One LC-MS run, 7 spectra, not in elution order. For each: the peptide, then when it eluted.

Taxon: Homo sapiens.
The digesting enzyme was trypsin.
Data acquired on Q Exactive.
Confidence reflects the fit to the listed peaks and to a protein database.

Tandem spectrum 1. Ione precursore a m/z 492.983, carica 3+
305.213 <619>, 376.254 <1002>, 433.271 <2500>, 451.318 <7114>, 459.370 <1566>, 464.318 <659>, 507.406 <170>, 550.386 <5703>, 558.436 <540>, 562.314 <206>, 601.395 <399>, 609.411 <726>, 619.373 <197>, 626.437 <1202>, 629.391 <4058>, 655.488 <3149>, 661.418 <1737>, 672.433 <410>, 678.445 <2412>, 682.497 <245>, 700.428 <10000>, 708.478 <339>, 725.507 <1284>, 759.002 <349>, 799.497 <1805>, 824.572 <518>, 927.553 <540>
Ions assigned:
tag ion	305.21
b1	376.25
b2	433.27
y1	451.32
y2	550.39
a4	601.40
b4	629.39
y3-NH3	661.42
a5	672.43
y3	678.45
b5	700.43
b6	799.50
b7	927.55
Likeliest peptide: [TMTpro]-AGPVAVQVK[TMTpro] (very high, 99%)
Recorded at 45.6 min

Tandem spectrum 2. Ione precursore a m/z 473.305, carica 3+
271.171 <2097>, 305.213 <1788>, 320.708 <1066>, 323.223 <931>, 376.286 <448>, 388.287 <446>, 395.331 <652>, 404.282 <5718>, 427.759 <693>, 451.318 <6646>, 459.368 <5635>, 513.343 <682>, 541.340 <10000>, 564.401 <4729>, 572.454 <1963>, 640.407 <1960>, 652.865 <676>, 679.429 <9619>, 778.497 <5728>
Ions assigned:
b2^2+	271.17
tag ion	305.21
b3^2+	320.71
a1	376.29
b1	404.28
b5^2+	427.76
y1	451.32
a2	513.34
b2	541.34
y2	564.40
b3	640.41
y3	679.43
y4	778.50
Likeliest peptide: [TMTpro]-VHVVDLK[TMTpro] (very high, 99%)
Recorded at 44.3 min

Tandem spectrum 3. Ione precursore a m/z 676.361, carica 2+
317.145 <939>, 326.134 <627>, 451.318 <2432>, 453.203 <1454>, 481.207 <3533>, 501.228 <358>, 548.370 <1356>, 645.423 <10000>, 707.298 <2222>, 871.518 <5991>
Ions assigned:
b3-H2O	326.13
y1	451.32
b4	481.21
y2	548.37
y3	645.42
b6	707.30
y5	871.52
Likeliest peptide: [Acetyl]-ATEHPEPPK[TMTpro] (very high, 99%)
Recorded at 31.6 min

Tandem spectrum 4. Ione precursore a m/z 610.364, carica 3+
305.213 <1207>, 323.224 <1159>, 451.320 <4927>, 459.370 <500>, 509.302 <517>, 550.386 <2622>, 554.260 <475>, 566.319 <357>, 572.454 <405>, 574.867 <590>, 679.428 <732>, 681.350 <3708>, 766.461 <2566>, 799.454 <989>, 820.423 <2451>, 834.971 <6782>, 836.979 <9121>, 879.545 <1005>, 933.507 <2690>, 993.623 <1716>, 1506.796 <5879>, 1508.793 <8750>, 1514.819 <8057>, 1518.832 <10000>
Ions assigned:
tag ion	305.21
y1	451.32
b2	509.30
y2	550.39
b3	566.32
y7^2+	574.87
y3	679.43
b4	681.35
y4	766.46
b5-NH3	820.42
y5	879.55
b6-NH3	933.51
Likeliest peptide: [TMTpro]-GFGDRLLSEVK[TMTpro] (very high, 99%)
Recorded at 56.3 min

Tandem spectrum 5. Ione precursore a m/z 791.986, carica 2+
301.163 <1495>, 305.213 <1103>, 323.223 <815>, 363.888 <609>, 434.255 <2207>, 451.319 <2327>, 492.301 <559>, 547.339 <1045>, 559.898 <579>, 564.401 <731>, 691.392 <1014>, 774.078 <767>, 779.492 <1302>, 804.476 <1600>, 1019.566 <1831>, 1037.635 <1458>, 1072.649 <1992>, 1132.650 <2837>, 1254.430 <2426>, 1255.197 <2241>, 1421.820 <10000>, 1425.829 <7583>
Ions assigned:
tag ion	305.21
b1	434.26
y1	451.32
b2	547.34
y2	564.40
b4	691.39
y5	779.49
b5	804.48
b8	1019.57
b9	1132.65
Likeliest peptide: [TMTpro]-ELSGLGSALK[TMTpro] (very high, 99%)
Recorded at 57.2 min

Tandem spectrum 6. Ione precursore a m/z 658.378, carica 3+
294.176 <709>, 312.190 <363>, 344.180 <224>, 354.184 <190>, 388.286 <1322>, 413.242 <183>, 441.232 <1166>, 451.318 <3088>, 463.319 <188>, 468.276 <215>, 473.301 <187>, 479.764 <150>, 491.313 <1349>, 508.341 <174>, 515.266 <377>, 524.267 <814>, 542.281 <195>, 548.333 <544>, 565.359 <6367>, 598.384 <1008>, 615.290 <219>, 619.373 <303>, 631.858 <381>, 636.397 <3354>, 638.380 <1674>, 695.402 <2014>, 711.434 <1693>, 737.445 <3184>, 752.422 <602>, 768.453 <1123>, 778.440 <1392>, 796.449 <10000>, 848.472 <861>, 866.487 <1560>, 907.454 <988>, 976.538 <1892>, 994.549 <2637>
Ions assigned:
internal PTL	312.19
internal TLE	344.18
internal PTLE	441.23
y1	451.32
a2	463.32
b2-H2O	473.30
b2	491.31
internal PTLET	542.28
y2-NH3	548.33
y2	565.36
y3-NH3	619.37
y3	636.40
b3	638.38
b4	695.40
y4	737.45
a5	768.45
b5-H2O	778.44
b5	796.45
y5-H2O	848.47
y5	866.49
b7-H2O	976.54
b7	994.55
Likeliest peptide: [TMTpro]-SVFGTPTLETANK[TMTpro] (very high, 99%)
Recorded at 56.9 min

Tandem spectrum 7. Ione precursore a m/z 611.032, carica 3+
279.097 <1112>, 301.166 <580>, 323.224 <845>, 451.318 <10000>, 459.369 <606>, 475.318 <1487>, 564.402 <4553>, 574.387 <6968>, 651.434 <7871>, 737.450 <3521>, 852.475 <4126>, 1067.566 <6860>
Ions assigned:
internal YD	279.10
y1	451.32
b2	475.32
y2	564.40
b3	574.39
y3	651.43
b4	737.45
b5	852.48
b8	1067.57
Likeliest peptide: [TMTpro]-GIVYDTGGLSIK[TMTpro] (very high, 99%)
Recorded at 61.0 min